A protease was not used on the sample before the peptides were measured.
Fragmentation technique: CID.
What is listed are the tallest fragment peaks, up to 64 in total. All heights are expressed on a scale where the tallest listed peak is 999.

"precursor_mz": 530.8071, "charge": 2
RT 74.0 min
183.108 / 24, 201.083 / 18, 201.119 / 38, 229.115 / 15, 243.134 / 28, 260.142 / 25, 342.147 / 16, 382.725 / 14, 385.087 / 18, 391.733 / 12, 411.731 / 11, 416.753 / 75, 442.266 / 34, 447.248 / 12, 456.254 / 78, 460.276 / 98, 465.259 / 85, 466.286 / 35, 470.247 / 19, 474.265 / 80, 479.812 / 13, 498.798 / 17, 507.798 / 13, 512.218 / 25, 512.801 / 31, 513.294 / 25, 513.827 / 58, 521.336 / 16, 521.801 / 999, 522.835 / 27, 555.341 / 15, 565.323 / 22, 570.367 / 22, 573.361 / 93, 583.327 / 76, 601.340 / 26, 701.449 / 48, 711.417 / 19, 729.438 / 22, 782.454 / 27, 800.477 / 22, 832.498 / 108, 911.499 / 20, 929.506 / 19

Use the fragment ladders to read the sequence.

The neutral mass of the precursor (m/z 530.8071, 2+) is 1059.600 Da.

The y-ion series, read from the C-terminus, with a start of 19.018 (water plus a proton):
y? 460.276: +441.258 = a gap of unknown composition
y? 573.361: +113.085 = L/I
y? 701.449: +128.088 = K
y? 832.498: +131.049 = M
From the last y ion up to MH+: 228.11 = a gap, perhaps D + L/I, or E + V, or M + P

b series | from N-terminus | start H+ (1.007):
b2 229.115: +228.108 = a gap, perhaps D + L/I, or E + V, or M + P
b? 601.340: +372.225 = a gap of unknown composition
b? 729.438: +128.098 = K
b? 800.477: +71.039 = A
b? 929.506: +129.029 = E
From the final b ion to the full peptide (MH+, water subtracted): 113.09 = L/I

These singly charged ions give only part of the sequence: <228.108>MKLKAEL. Mass does not tell L from I, so L stands for either.

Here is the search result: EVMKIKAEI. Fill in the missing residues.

Gap 228.108 -> EV (228.111)
The whole peptide comes to 1059.600 Da, against 1059.600 measured.

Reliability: 0.99
Peaks accounted for:
521.801 → p-18^2
832.498 → y7
460.276 → y4
573.361 → y5
465.259 → b8^2
456.254 → b8-18^2
583.327 → b5-18
416.753 → y7^2
701.449 → y6
201.119 → a2
466.286 → y8^2
442.266 → y4-18
243.134 → y2-18
782.454 → b7-18
601.340 → b5
260.142 → int(MK)
729.438 → b6
800.477 → b7
911.499 → b8-18
929.506 → b8
470.247 → b4-18
711.417 → b6-18
342.147 → b3-18
555.341 → y5-18
229.115 → b2
391.733 → b7-18^2